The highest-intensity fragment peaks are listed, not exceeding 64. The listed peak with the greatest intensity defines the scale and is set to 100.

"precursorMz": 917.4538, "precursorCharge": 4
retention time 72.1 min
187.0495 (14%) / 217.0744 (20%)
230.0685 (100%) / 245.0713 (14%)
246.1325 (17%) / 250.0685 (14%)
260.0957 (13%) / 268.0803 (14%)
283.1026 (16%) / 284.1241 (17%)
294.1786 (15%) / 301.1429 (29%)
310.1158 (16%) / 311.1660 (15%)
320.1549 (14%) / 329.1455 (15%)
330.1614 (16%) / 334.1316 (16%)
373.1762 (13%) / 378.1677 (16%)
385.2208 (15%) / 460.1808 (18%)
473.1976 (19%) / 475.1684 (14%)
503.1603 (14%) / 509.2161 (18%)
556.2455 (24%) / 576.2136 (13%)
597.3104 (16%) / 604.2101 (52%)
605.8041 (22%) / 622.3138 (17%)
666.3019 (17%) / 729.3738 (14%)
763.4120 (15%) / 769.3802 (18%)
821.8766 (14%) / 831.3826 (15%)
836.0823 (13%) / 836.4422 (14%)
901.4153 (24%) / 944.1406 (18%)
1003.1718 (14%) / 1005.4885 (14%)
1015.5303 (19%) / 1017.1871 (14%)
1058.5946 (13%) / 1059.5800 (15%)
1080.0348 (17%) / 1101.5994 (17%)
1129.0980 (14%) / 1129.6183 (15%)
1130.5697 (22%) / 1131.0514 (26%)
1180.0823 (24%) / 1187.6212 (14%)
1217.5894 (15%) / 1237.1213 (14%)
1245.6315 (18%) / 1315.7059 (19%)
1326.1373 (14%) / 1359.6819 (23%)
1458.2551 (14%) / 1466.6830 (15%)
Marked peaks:
y5: 509.2161
y6: 622.3138
b3: 329.1455
b4: 460.1808
b5-NH3: 556.2455
Putative peptide: DNVMITDEEEIKATNPVATERFGTVAVNLQSSST (confidence 60%)

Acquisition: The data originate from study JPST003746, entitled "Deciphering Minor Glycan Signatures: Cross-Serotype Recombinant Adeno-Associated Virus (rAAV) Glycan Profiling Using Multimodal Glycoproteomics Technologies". rAAV preparations enriched with Urtica dioica lectin at protein level, optionally Asp-N digested and glycopeptides re-enriched with UDA; LC-MS/MS on timsTOF fleX for glycopeptide identification. Peptides were produced with Asp-N as the protease. These spectra were measured on timsTOF fleX MALDI-2.